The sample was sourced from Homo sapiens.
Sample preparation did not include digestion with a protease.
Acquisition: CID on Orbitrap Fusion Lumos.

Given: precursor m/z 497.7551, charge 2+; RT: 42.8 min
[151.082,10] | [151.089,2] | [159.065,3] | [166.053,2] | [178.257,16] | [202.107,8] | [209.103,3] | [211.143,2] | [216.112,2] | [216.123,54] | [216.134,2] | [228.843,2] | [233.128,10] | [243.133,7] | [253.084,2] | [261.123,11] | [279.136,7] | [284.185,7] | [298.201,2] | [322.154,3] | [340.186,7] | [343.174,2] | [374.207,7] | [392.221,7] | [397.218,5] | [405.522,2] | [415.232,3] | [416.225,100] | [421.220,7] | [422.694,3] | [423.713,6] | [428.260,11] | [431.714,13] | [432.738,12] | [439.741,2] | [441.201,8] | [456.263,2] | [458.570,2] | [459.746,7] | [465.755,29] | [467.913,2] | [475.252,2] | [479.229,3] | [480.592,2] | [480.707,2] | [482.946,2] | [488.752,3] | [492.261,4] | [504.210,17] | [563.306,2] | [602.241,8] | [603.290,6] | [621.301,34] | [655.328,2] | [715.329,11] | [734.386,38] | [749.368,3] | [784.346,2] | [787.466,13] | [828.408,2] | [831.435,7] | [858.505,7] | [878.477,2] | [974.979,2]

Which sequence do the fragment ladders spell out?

Precursor record: m/z 497.7551 | charge 2+ | neutral mass 993.496 Da.

y series, reading in from the C-terminus, initial value water plus a proton (19.018):
y1 166.053: +147.035 = M(+15.99)
y2 322.154: +156.101 = R
y3 421.220: +99.066 = V
y4 492.261: +71.041 = A
y5 621.301: +129.040 = E
y6 734.386: +113.085 = L/I
y7 831.435: +97.049 = P
Last y ion to whole peptide (MH+): 163.07 = Y

b ladder, read from the N-terminal end, beginning with a proton (1.007):
b2 261.123: +260.116 = a gap (could be L/I + M(+15.99), or P + Y, in either order)
b3 374.207: +113.084 = L/I

Peptide matched to the spectrum: YPLEAVRM[+15.9949], computed mass 993.495 Da. The mass differences alone cannot distinguish L from I.

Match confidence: 0.99
Fragment ions: 166.053 y(1); 211.143 internal PL; 233.128 a(2); 243.133 internal LE; 261.123 b(2); 322.154 y(2); 340.186 internal PLE; 374.207 b(3); 415.232 b(7)^2+; 416.225 y(7)^2+; 421.220 y(3); 428.260 y(4)-64; 465.755 precursor-64^2+; 488.752 precursor-18^2+; 492.261 y(4); 603.290 y(5)-18; 621.301 y(5); 734.386 y(6); 831.435 y(7)